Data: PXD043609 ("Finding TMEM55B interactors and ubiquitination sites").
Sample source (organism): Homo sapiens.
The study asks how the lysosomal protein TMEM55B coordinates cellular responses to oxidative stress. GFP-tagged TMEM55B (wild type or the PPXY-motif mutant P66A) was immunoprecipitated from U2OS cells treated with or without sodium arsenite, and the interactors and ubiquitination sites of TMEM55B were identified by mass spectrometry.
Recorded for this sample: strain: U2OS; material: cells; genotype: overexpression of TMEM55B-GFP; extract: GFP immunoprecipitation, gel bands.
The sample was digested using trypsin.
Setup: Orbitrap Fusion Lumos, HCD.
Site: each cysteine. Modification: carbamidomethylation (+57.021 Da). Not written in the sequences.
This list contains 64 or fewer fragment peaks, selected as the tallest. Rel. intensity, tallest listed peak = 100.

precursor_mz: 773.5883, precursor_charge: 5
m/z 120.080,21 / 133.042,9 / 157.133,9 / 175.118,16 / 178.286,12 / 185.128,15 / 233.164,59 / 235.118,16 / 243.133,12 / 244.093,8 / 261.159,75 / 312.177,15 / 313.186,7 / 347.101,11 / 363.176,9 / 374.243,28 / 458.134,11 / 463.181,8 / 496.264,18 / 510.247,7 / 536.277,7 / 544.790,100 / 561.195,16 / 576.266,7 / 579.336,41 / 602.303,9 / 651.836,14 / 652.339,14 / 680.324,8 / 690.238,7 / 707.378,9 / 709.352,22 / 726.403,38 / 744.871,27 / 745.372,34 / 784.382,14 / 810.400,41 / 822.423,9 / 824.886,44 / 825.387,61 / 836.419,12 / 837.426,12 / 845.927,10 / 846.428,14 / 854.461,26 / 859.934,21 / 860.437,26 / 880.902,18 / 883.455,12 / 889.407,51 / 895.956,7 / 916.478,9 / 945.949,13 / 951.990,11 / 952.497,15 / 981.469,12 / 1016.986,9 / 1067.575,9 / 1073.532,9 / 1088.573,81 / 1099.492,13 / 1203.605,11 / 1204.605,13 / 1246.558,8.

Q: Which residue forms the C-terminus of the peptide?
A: It is arginine (R).

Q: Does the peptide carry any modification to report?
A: None.

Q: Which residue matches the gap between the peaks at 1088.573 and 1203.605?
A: Gap of 115.032 observed, consistent with residue mass 115.027 for aspartate (D).

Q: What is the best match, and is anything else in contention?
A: LFLFGEEPSKLDQDVLAALECADVDPHQFPAVHR (99%)

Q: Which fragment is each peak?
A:
y1: 175.118
y2: 312.177
y5: 579.336
y6: 726.403
y7: 854.461
y8++: 496.264
y9: 1088.573
y9++: 544.790
y10: 1203.605
y10++: 602.303
y11++: 651.836
y12++: 709.352
y13++: 744.871
y14++: 824.886
y15++: 889.407
y16++: 945.949
y17++: 981.469
y18++: 1016.986
y19++: 1073.532
b2: 261.159
b3: 374.243
b6: 707.378
b7: 836.419
b14++: 810.400
b15++: 859.934
b16++: 916.478
b17++: 951.990
y9-NH3++: 536.277
y15-NH3++: 880.902
a2: 233.164
int(LA-CO): 157.133
int(LA): 185.128
int(PH): 235.118
int(LE): 243.133
int(DQ): 244.093
int(PSK): 313.186
int(CAD): 347.101
int(PHQ): 363.176
int(FGEE): 463.181
int(PHQF): 510.247
imm F: 120.080
imm C(cam): 133.042
y11++ 13C: 652.339
y13++ 13C: 745.372
y14++ 13C: 825.387
b7 13C: 837.426
b15++ 13C: 860.437
b17++ 13C: 952.497
y10 13C: 1204.605

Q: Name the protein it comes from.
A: Ankyrin repeat and LEM domain-containing protein 2 (ANKLE2, Q86XL3), residues 824 to 857.

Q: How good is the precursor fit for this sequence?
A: Compared with the calculated m/z (773.5870), the error amounts to +1.6 ppm.

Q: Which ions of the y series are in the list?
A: y1, y2, y5, y6, y7, y8, y9, y10, y11, y12, y13, y14, y15, y16, y17, y18 and y19.

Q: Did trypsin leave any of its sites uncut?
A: Missed cleavages: 1; C-terminal to K10.